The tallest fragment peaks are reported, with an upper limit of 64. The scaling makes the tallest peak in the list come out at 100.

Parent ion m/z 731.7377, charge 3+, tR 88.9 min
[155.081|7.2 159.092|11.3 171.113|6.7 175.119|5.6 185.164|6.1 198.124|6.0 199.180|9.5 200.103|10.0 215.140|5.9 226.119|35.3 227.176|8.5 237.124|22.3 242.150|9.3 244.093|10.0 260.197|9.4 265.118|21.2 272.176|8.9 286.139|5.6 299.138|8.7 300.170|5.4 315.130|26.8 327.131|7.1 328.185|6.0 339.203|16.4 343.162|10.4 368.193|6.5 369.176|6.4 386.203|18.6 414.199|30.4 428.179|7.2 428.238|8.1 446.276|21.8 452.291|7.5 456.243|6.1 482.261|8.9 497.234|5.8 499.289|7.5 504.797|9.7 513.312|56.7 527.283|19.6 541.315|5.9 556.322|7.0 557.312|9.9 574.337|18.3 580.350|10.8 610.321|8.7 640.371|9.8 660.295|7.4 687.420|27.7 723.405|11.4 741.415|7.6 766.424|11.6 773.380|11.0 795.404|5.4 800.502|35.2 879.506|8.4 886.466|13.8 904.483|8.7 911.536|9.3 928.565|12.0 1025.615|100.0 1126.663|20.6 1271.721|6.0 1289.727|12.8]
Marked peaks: 260.197 -> y2 +LK, 446.276 -> y3 +W, 574.337 -> y4 +Q, 687.420 -> y5 +L, 800.502 -> y6 +L, 928.565 -> y7 +Q, 1025.615 -> y8 +P, 513.312 -> y8²⁺, 1126.663 -> y9 +T, 1289.727 -> y10 +Y, 200.103 -> b3 +AGA, 315.130 -> b4 +D, 414.199 -> b5 +V, 527.283 -> b6 +I, 640.371 -> b7 +I, 741.415 -> b8 +T, 904.483 -> b9 +Y, 556.322 -> y4-H2O, 557.312 -> y4-NH3, 911.536 -> y7-NH3, 504.797 -> y8-NH3²⁺, 1271.721 -> y10-H2O, 723.405 -> b8-H2O, 886.466 -> b9-H2O, 386.203 -> a5, 499.289 -> a6, 198.124 -> internal-PQ-CO, 199.180 -> internal-II-CO, 215.140 -> internal-IT, 226.119 -> internal-PQ, 227.176 -> internal-II, 237.124 -> internal-TY-CO, 242.150 -> internal-QL, 244.093 -> internal-GAD, 265.118 -> internal-TY, 272.176 -> internal-WL-CO, 286.139 -> internal-ADV, 300.170 -> internal-WL, 328.185 -> internal-DVI, 339.203 -> internal-PQL, 343.162 -> internal-GADV, 428.179 -> internal-TYY, 452.291 -> internal-PQLL, 541.315 -> internal-LLQW, 580.350 -> internal-PQLLQ, 766.424 -> internal-PQLLQW, 159.092 -> W immonium
Suggested sequence: AGADVIITYYTPQLLQWLK
Match confidence: 0.99
Modified residues: none
Error: +1.4 ppm
Cleavages seen: 15 of 18
Protein match: Delta-aminolevulinic acid dehydratase (ALAD, Q58DK5)
Residues the ladder does not order: A1-A3, L18-K19

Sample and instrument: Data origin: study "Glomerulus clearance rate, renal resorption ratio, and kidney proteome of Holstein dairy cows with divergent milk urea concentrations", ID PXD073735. The sample is from Bos taurus. Sample details: strain: German Holstein; material: kidney cortex and medulla; medium: total mixed ration, 15% crude protein. Protease used: trypsin. Which instrument? Q Exactive HF.